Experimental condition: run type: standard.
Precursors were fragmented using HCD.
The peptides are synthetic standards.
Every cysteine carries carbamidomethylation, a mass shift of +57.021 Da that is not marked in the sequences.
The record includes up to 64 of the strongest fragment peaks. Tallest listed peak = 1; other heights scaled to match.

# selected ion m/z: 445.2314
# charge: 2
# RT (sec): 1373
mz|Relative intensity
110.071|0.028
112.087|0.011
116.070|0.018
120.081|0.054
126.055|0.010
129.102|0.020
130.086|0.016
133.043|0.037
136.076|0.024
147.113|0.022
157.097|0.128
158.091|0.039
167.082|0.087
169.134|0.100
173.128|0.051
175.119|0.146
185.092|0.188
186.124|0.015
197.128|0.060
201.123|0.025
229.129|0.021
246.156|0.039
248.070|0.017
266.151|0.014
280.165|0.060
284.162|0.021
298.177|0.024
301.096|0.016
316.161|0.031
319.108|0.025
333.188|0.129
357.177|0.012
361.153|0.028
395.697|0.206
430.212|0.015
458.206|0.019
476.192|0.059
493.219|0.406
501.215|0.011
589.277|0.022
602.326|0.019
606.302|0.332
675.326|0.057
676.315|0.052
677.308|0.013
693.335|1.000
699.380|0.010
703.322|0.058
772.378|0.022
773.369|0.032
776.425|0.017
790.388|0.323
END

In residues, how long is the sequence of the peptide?
It has 8 residues.

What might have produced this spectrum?
1. VPSLCSAR | 99%

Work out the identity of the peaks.
y(1) (175.119); y(2) (246.156); y(3) (333.188); y(4) (493.219); y(5) (606.302); y(6) (693.335); y(7) (790.388); y(7)++ (395.697); b(2) (197.128); b(3) (284.162); y(1)-NH3 (158.091); y(2)-NH3 (229.129); y(3)-NH3 (316.161); y(4)-NH3 (476.192); y(5)-NH3 (589.277); y(6)-H2O (675.326); y(6)-NH3 (676.315); y(7)-H2O (772.378); b(3)-H2O (266.151); a(2) (169.134); int PS-CO (157.097); int PS-H2O (167.082); int SL-CO (173.128); int PS (185.092); int SL (201.123); int CS (248.070); int PSL-H2O (280.165); int PSL (298.177); int CSA-H2O (301.096); int CSA (319.108); int SLC (361.153); int PSLC (458.206); imm(R-NH3) (112.087); imm(C(cam)) (133.043)

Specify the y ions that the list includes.
y1, y2, y3, y4, y5, y6 and y7.

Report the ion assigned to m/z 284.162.
What appears at m/z 284.162 is b(3), namely the first 3 residues (VPS), charge 1+.

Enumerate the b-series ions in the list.
b2 and b3.

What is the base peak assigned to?
The ion y(6) accounts for m/z 693.335: the last 6 residues (SLCSAR), charge 1+.